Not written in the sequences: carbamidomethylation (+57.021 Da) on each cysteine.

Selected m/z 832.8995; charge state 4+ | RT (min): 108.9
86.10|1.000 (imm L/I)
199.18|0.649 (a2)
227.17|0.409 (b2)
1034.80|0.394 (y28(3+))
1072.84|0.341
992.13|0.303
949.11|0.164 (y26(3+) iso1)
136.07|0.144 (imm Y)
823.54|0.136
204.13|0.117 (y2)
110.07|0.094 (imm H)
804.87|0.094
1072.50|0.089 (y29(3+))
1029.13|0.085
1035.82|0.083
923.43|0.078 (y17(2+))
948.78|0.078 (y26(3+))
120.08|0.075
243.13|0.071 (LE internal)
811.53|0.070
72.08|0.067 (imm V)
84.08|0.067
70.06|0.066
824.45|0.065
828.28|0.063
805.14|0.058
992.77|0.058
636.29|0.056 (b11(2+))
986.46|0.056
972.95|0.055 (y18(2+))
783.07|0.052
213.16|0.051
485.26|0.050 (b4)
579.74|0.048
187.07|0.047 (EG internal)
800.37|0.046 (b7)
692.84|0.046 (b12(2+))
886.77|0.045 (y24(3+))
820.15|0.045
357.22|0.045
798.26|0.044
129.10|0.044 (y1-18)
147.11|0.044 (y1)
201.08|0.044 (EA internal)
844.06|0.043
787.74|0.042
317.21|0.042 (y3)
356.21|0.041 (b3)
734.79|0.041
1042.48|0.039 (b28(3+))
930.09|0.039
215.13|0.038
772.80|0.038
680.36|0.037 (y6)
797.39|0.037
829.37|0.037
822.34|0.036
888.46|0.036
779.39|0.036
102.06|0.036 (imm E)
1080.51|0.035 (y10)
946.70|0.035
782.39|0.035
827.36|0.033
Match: ILEEGEEARDELVAEAEDHIDDAVEYAIGK [0.90]
Molecular formula: C142H222N36O56
Theoretical neutral mass: 3327.5630 Da
Precursor error: +1.8 ppm
Matched intensity: 63%
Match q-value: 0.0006
Protein's organism: Haloferax mediterranei
Neutral mass: 3327.569 Da
Residues whose order the peaks leave open: G5-E6, A8-E11, A14-I20, D21-V24, E25-A27

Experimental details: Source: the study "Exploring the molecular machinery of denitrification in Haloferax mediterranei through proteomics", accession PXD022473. The sample comes from Haloferax mediterranei ATCC 33500. Peptides were generated by digestion with trypsin. The fragments were produced by CID.